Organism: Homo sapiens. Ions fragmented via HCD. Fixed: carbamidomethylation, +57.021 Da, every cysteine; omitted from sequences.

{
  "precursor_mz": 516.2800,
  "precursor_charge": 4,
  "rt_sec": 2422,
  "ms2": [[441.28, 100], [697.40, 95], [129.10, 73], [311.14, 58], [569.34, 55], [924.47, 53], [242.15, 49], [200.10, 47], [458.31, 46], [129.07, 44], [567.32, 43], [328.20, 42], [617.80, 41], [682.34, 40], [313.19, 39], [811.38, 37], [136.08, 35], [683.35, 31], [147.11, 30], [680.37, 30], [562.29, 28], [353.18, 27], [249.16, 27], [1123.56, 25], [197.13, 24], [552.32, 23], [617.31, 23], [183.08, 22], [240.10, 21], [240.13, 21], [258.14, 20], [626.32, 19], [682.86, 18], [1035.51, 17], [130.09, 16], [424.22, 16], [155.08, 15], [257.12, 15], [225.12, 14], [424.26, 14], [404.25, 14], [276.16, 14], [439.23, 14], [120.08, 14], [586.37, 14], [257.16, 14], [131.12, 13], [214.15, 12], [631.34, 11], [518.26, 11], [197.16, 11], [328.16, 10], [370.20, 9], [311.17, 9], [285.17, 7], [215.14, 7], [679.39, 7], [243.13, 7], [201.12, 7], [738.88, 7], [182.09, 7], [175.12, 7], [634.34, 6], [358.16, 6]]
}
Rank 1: KQALQQLQAQLEDYKEK with an M+1 precursor
Probability correct: 0.90
Mods: none; Chemical formula: C90H149N25O30; Calculated mass: 2060.0902 Da; Matched intensity: 73%; Species: Homo sapiens; Order taken from the database: K1-Q2, A9-Q10
Matched peaks:
120.08: b2-H2O++
129.10: y1-H2O+
130.09: y1-NH3+
136.08: immonium Y
147.11: y1+
200.10: int QA
214.15: int LQ-CO
215.14: int LE-CO
225.12: int LE-H2O
240.13: b2-NH3+
242.15: int LQ
243.13: int LE
257.12: int QQ
257.16: b2+
258.14: y2-H2O+
276.16: y2+
285.17: b5++
311.17: b3-NH3+
313.19: int QAL
328.16: int QAQ
328.20: b3+
358.16: int LED
404.25: y3+
424.26: b4-NH3+
441.28: b4+
518.26: y8-NH3++
552.32: b5-NH3+
562.29: y9++
567.32: y4+
569.34: b5+
617.31: y10-H2O++
617.80: y10-NH3++
626.32: y10++
679.39: b6-H2O+
680.37: b6-NH3+
682.34: y5+
682.86: y11++
697.40: b6+
811.38: y6+
924.47: y7+
1035.51: y8-NH3+
1123.56: y9+